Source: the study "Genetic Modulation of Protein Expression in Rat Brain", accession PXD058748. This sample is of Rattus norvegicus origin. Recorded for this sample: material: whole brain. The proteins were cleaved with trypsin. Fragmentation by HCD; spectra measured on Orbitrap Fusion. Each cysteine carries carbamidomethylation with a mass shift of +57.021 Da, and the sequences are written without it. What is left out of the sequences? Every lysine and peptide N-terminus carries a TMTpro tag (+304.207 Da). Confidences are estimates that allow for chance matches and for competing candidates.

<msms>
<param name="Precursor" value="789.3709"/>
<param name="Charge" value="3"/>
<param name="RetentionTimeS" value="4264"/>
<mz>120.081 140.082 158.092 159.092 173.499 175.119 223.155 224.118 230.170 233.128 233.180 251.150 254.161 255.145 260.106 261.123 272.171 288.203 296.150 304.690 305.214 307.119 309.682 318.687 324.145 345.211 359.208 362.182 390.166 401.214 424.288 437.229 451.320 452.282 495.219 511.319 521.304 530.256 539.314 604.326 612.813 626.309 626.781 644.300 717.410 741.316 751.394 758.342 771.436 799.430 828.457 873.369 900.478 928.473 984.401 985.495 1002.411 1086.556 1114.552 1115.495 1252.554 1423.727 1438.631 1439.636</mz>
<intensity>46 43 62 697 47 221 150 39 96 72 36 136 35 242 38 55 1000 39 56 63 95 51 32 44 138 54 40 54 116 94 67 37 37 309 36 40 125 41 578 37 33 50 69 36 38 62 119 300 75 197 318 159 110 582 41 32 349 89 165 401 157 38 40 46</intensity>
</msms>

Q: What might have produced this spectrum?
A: FSPYEWHLEDNNEEPR
Estimated probability: 0.99

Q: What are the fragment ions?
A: imm. F (120.08), y1-NH3 (158.09), imm. W (159.09), y1 (175.12), internal HL-CO (223.16), internal PY-CO (233.13), internal HL (251.15), y2-H2O (254.16), y2-NH3 (255.15), internal PY (261.12), y2 (272.17), internal WH-CO (296.15), intact tag (305.21), internal WH (324.15), internal PYE (390.17), y3 (401.21), a1 (424.29), internal WHL (437.23), b1 (452.28), internal HLED (495.22), a2 (511.32), b2-H2O (521.30), y4 (530.26), b2 (539.31), b7(2+) (626.31), y10(2+) (626.78), y5 (644.30), y6-NH3 (741.32), y6 (758.34), a4 (771.44), b4 (799.43), y7 (873.37), a5 (900.48), b5 (928.47), y8-H2O (984.40), y8 (1002.41), a6 (1086.56), b6 (1114.55), y9 (1115.50), y10 (1252.55), y11 (1438.63), y11 iso1 (1439.64)

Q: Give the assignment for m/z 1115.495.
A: The peak at m/z 1115.495 is assigned to y9, which represents the last 9 residues (LEDNNEEPR), charge 1+.

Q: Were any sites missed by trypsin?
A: None.